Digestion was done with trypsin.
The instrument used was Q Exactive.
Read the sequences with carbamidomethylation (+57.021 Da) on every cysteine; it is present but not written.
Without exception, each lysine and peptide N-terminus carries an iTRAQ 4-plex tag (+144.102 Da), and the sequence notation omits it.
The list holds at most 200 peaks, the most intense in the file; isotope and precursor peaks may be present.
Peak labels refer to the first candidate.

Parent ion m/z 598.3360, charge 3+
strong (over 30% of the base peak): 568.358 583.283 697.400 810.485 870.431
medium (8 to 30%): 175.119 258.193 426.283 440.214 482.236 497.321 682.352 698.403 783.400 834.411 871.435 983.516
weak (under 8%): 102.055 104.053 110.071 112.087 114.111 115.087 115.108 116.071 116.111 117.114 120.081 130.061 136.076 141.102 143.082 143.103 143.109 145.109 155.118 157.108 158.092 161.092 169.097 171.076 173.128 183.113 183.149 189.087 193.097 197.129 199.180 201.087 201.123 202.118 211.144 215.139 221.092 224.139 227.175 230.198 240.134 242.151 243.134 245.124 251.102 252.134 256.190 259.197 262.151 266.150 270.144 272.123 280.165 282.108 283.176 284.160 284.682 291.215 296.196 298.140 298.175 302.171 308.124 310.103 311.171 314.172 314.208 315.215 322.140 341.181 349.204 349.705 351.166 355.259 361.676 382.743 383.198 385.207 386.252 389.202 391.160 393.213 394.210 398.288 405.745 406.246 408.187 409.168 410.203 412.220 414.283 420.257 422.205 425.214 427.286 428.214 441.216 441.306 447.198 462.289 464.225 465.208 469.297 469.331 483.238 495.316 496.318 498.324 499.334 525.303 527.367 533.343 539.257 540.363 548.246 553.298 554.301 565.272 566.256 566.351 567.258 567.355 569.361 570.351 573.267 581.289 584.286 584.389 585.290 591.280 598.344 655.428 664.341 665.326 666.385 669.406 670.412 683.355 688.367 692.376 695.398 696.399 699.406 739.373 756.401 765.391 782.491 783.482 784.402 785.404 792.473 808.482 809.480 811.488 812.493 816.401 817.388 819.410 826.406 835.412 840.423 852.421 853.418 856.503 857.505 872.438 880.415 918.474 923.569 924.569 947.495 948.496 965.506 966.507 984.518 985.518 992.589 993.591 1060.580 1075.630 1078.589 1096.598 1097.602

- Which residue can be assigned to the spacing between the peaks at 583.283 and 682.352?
  Peak-to-peak difference 99.069; matches valine (V), residue mass 99.068.

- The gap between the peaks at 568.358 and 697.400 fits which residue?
  The gap amounts to 129.042; the matching residue is glutamate (E) at residue mass 129.043.

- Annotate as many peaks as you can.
  175.119 y1; 262.151 y2; 425.214 y3; 482.236 y4; 583.283 y5; 682.352 y6; 783.400 y7; 870.431 y8; 983.516 y9; 1096.598 y10; 258.193 b1; 426.283 b3; 497.321 b4; 568.358 b5; 697.400 b6; 810.485 b7; 923.569 b8; 157.108 y1-H2O; 158.092 y1-NH3; 245.124 y2-NH3; 408.187 y3-NH3; 464.225 y4-H2O; 465.208 y4-NH3; 565.272 y5-H2O; 566.256 y5-NH3; 664.341 y6-H2O; 665.326 y6-NH3; 765.391 y7-H2O; 383.198 y7-H2O^2; 852.421 y8-H2O; 965.506 y9-H2O; 1078.589 y10-H2O; 792.473 b7-H2O; 992.589 b9-H2O; 230.198 a1; 398.288 a3; 540.363 a5; 669.406 a6; 782.491 a7; 115.087 AA-CO internal; 141.102 PA-CO internal; 143.082 AA internal; 161.092 ST-CO internal; 169.097 PA internal; 171.076 ST-H2O internal; 173.128 LS-CO internal; 183.113 LS-H2O internal; 189.087 ST internal; 193.097 GY-CO internal; 199.180 LL-CO internal; 201.087 AE internal; 201.123 LS internal; 215.139 EL-CO internal; 221.092 GY internal; 227.175 LL internal; 240.134 PAA internal; 243.134 EL internal; 251.102 YS internal; 272.123 AAE internal; 284.160 LST-H2O internal; 296.196 LLS-H2O internal; 302.171 LST internal; 308.124 GYS internal; 311.171 PAAA internal; 314.172 AEL internal; 314.208 LLS internal; 322.140 TGY internal; 385.207 AAEL internal; 389.202 STVT internal; 440.214 PAAAE internal; 553.298 PAAAEL internal; 102.055 imm E; 112.087 imm R-NH3; 136.076 imm Y; 145.109 whole tag; 114.111 tag reporter; 115.108 tag reporter; 116.111 tag reporter; 117.114 tag reporter; 259.197 b1 13C; 427.286 b3 13C; 441.216 PAAAE internal 13C; 483.238 y4 13C; 498.324 b4 13C; 554.301 PAAAEL internal 13C; 567.258 y5-NH3 13C; 569.361 b5 13C; 584.286 y5 13C; 585.290 y5 13C2; 670.412 a6 13C; 683.355 y6 13C; 698.403 b6 13C; 699.406 b6 13C2; 784.402 y7 13C; 785.404 y7 13C2; 811.488 b7 13C; 812.493 b7 13C2; 853.418 y8-H2O 13C; 871.435 y8 13C; 872.438 y8 13C2; 924.569 b8 13C; 966.507 y9-H2O 13C; 984.518 y9 13C; 985.518 y9 13C2; 993.591 b9-H2O 13C; 1097.602 y10 13C

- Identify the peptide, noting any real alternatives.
  LPAAAELLSTVTGYSR (prob. 99%)

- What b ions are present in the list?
  b1, b3, b4, b5, b6, b7 and b8.

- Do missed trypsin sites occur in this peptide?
  Zero missed sites.

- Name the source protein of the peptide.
  Protein MENT (Ment, Q569E4), residues 85 to 100 (not unique: other genes encoding it, 1).